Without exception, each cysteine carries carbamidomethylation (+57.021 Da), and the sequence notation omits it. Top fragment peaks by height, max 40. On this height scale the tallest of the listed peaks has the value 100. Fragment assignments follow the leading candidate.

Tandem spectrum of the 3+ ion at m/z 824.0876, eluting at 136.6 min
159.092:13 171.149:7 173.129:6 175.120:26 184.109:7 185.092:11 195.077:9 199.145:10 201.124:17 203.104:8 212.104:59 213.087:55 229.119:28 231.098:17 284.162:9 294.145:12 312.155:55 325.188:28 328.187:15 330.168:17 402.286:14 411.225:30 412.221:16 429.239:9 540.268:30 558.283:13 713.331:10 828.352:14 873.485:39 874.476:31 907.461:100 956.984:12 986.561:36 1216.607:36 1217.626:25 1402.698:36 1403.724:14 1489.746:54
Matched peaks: y1 +R at 175.120, y3 +VK at 402.286, y8 at 873.485, y9 +I at 986.561, y11 +DD at 1216.607, y12 +W at 1402.698, y13 +S at 1489.746, y16^2 +PNI at 907.461, y17^2 +V at 956.984, b2 +ET at 231.098, b3 +V at 330.168, b4 +V at 429.239, b5 +E at 558.283, b2-18 at 213.087, b3-18 at 312.155, b4-18 at 411.225, b5-18 at 540.268, a2 at 203.104, internal VV-28 at 171.149, internal TV-28 at 173.129, internal PN-28 at 184.109, internal VV at 199.145, internal TV at 201.124, internal PN at 212.104, internal VE at 229.119, internal PNI at 325.188, internal VVE at 328.187, internal PNIS at 412.221, internal PNISWD at 713.331, immonium W at 159.092
Peptide: ETVVEVPNISWDDIGGLEDVKR, 99%
Modifications: none; Formula: C108H172N28O38; Calculated mass: 2469.2387 Da; Error: +0.9 ppm; Intensity explained: 87%; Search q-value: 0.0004

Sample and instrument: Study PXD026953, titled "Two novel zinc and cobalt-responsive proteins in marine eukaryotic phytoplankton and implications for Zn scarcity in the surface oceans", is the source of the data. Protein cleavage by trypsin. MS instrument: Q Exactive.